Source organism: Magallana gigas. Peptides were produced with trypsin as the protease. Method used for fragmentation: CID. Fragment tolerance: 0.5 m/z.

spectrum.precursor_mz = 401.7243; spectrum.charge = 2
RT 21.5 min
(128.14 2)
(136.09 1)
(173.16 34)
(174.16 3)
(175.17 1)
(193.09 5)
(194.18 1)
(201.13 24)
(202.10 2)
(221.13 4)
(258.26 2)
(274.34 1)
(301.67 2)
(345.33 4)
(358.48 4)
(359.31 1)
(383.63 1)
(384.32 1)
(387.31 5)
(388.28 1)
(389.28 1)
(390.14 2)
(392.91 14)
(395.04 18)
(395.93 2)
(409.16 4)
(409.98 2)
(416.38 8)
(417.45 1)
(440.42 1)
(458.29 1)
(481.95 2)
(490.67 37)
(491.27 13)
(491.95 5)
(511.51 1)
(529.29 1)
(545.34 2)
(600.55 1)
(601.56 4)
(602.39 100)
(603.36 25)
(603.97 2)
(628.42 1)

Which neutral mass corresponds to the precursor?
The value is 801.434 Da, the product of (m/z − 1.00728) and 2.

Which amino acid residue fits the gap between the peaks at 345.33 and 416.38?
The two peaks differ by 71.05; this matches alanine (A), residue mass 71.04.

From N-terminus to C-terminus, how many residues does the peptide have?
8 amino acid residues.

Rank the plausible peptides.
SIGEAAVR, confident, 99%

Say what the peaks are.
602.39 (y6), 173.16 (a2), 603.36 (y6 isotope), 201.13 (b2), 392.91 (parent-H2O++), 416.38 (y4), 387.31 (b4), 345.33 (y3), 358.48 (y7++), 545.34 (y5), 388.28 (b4 isotope), 417.45 (y4 isotope)

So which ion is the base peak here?
The identity of the m/z 602.39 peak is y6: the last 6 residues (GEAAVR), charge 1+.

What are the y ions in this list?
y3, y4, y5, y6 and y7.